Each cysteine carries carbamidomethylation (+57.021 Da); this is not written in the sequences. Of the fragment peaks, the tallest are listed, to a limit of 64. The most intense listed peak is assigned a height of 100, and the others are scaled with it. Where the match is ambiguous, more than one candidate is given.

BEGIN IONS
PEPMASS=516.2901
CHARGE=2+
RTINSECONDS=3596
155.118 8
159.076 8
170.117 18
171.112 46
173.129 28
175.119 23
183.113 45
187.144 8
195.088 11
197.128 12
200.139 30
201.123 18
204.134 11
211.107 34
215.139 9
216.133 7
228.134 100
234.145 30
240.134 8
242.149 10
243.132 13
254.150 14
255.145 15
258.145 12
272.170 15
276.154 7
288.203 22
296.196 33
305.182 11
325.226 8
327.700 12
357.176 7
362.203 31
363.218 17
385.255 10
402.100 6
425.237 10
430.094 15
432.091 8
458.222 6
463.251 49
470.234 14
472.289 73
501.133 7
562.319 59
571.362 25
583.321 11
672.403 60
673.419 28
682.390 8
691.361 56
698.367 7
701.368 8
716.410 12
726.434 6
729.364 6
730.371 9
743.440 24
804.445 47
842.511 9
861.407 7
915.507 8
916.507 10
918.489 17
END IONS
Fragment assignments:
200.14 a2
211.11 b2-NH3
216.13 y2-H2O
228.13 b2
234.15 y2
240.13 int. VTG-H2O
258.15 int. VTG
305.18 y3
357.18 int. NIE
362.20 y4
463.25 y5
562.32 y6
691.36 y7
804.45 y8
918.49 y9
Sequence: LNIEVTGASK 99%
Modified residues: none; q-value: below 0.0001; From protein: Large ribosomal subunit protein uL15 (rplO, Q5LW38); Protein positions: 126-135; Taxon: Ruegeria pomeroyi; Observed mass: 1030.566 Da; Order taken from the database: S9-K10

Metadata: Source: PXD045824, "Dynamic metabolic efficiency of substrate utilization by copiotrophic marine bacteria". The study's record names Alteromonas macleodii and Ruegeria pomeroyi DSS-3. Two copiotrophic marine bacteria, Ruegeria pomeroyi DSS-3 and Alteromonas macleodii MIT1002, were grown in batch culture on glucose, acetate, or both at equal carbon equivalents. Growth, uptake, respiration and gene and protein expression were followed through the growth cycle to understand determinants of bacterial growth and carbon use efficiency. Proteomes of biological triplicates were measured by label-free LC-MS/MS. Sample details: strain: DSS-3; material: cells; medium: acetate. Peptides were produced with trypsin as the protease. Mass spectrometer used: Orbitrap Fusion.